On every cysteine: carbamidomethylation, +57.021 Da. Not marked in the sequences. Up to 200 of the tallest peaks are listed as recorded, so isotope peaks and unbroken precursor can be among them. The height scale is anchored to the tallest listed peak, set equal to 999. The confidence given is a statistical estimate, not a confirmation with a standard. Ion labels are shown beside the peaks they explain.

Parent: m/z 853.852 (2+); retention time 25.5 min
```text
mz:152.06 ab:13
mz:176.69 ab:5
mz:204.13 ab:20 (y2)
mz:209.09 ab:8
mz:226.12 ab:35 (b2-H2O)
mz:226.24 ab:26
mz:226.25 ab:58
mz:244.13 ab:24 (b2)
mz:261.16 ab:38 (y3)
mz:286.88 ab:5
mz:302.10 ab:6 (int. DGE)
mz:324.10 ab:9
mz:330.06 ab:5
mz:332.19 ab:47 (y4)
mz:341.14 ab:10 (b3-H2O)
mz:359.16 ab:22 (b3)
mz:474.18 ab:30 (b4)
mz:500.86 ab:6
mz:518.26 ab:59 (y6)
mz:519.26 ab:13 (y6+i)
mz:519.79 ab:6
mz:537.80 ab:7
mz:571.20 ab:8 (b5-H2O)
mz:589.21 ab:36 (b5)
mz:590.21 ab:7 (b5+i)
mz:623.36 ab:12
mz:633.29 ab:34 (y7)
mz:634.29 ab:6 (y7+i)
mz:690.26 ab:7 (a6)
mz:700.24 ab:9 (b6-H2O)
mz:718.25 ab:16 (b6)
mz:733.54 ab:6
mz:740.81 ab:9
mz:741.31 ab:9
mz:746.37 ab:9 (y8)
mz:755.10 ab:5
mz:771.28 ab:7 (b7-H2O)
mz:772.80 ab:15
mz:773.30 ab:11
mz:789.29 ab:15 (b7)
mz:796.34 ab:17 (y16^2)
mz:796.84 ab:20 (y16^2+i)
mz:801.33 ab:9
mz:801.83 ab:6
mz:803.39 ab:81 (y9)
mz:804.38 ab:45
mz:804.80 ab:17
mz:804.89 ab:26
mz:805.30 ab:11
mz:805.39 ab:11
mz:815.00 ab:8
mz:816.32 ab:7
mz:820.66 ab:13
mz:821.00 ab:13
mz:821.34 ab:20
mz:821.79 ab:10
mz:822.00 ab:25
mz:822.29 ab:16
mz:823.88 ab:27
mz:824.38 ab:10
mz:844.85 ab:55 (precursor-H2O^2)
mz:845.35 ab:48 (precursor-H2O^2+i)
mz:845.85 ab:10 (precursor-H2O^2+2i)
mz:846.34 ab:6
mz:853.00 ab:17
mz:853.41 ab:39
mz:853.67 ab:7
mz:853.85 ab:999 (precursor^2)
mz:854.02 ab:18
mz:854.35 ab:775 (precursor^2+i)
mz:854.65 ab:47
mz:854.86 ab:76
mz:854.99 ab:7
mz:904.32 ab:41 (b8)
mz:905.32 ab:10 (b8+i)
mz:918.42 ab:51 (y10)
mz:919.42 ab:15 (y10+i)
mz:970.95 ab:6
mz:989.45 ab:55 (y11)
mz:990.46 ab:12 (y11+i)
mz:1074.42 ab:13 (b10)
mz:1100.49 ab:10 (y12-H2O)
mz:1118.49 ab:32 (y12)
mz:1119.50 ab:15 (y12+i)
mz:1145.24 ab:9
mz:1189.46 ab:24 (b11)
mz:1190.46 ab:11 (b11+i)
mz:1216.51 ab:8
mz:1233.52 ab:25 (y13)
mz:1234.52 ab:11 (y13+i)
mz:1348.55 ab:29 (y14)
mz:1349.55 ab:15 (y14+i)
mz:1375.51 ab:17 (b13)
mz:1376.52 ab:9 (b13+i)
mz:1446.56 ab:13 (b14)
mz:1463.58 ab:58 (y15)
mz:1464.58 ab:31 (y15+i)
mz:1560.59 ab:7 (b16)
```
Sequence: DKDDDEADGLDGEAGGK
Confidence in the match: 99%
Monoisotopic mass: 1705.6915 Da | Explained intensity: 80% | Backbone bonds with an ion: 15 of 16 | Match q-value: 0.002 | Protein match: Nascent polypeptide-associated complex subunit alpha-like protein 1 (At3g12390, Q9LHG9) | Species: Arabidopsis thaliana | Precursor neutral mass: 1705.689 Da | Order not fixed by the main ion series: G12-E13

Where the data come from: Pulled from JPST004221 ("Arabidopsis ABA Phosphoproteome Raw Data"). Species sampled: Arabidopsis thaliana. For digestion, trypsin was used. Setup: Q Exactive, HCD.